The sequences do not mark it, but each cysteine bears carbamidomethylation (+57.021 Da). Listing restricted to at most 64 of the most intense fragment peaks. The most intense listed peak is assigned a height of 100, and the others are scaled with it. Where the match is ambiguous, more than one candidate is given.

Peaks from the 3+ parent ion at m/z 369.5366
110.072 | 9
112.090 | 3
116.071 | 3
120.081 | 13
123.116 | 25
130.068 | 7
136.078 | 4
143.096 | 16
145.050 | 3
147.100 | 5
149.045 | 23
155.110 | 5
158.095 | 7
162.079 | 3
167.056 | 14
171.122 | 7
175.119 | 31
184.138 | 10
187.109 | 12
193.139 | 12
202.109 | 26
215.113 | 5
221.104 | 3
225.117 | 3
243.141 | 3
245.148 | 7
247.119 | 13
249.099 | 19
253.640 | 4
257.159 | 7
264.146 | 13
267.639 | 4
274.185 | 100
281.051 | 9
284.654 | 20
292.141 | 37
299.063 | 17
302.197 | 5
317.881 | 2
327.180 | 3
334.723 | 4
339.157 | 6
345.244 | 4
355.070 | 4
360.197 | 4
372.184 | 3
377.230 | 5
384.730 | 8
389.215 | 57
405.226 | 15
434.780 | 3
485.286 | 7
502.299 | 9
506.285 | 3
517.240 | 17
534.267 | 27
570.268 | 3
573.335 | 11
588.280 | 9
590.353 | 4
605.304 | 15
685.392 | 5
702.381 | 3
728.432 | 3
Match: (+26)-QHIEAIDVR [90%]
Modified residues: an acetaldehyde adduct on the N-terminus; Calculated mass: 1105.5880 Da; Mass error: -0.0 ppm; Bond coverage: 7 of 8; Source protein: Apolipoprotein B-100 (APOB, P04114); Residues: 2287-2295; Taxon: Homo sapiens
Fragment assignments:
110.072 | 9 = imm. H
112.090 | 3 = ?
116.071 | 3 = ?
120.081 | 13 = ?
123.116 | 25 = ?
130.068 | 7 = ?
136.078 | 4 = ?
143.096 | 16 = ?
145.050 | 3 = ?
147.100 | 5 = ?
149.045 | 23 = ?
155.110 | 5 = ?
158.095 | 7 = y1-NH3
162.079 | 3 = ?
167.056 | 14 = ?
171.122 | 7 = ?
175.119 | 31 = y1
184.138 | 10 = ?
187.109 | 12 = ?
193.139 | 12 = ?
202.109 | 26 = ?
215.113 | 5 = ?
221.104 | 3 = ?
225.117 | 3 = ?
243.141 | 3 = y4-NH3(2+)
245.148 | 7 = ?
247.119 | 13 = ?
249.099 | 19 = ?
253.640 | 4 = ?
257.159 | 7 = y2-NH3
264.146 | 13 = a2
267.639 | 4 = b4(2+)
274.185 | 100 = y2
281.051 | 9 = ?
284.654 | 20 = ?
292.141 | 37 = b2
299.063 | 17 = ?
302.197 | 5 = ?
317.881 | 2 = ?
327.180 | 3 = ?
334.723 | 4 = ?
339.157 | 6 = ?
345.244 | 4 = ?
355.070 | 4 = ?
360.197 | 4 = ?
372.184 | 3 = y3-NH3
377.230 | 5 = a3
384.730 | 8 = ?
389.215 | 57 = y3
405.226 | 15 = b3
434.780 | 3 = ?
485.286 | 7 = ?
502.299 | 9 = y4
506.285 | 3 = ?
517.240 | 17 = b4-NH3
534.267 | 27 = b4
570.268 | 3 = ?
573.335 | 11 = y5
588.280 | 9 = b5-NH3
590.353 | 4 = ?
605.304 | 15 = b5
685.392 | 5 = ?
702.381 | 3 = y6
728.432 | 3 = ?

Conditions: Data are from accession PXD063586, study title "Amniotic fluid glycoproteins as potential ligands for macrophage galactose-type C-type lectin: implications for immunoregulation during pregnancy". The sample was prepared from Homo sapiens. Sample details: material: amniotic fluid. Proteins were subjected to digestion with trypsin. The measurements were made on Orbitrap Exploris 480.